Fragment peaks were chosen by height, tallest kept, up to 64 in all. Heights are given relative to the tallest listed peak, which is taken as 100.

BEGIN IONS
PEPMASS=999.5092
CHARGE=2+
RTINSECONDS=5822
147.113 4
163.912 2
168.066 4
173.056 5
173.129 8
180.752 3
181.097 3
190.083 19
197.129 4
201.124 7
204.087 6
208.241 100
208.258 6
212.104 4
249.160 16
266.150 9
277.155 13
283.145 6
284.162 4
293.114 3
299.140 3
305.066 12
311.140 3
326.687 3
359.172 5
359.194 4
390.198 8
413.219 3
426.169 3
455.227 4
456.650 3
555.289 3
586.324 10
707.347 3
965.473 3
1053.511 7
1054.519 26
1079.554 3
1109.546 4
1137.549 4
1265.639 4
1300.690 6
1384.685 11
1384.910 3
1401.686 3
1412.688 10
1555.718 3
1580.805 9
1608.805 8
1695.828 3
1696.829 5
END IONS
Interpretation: LYYEESLRPNFPVSIGN - very strong, 99%
Calculated mass: 1996.9894 Da | Mass error: +7.2 ppm | Matched intensity: 41% | Bonds covered: 7 of 16 | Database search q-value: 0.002 | Peptide ends: one end was not made by the enzyme | Residues whose order the peaks leave open: L1-Y2, Y3-E5, S6-R8, P9-F11, P12-V13, G16-N17
Marked peaks: 1054.52: b8 | 190.08: y2 | 249.16: a2 | 277.16: b2 | 1384.69: a11 | 1412.69: b11 | 586.32: y6 | 1580.81: a13 | 266.15: int(PVS-18) | 1608.81: b13 | 390.20: y4 | 1300.69: y12 | 1696.83: b14 isotope | 359.17: int(PNF) | 173.06: y2-17 | 284.16: int(PVS) | 1695.83: b14

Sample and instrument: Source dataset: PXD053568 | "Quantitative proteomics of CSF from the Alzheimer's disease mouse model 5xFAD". Organism: Mus musculus. Experimental condition: material: cerebrospinal fluid. Protease used: trypsin. Recorded with HCD fragmentation (instrument: Q Exactive HF).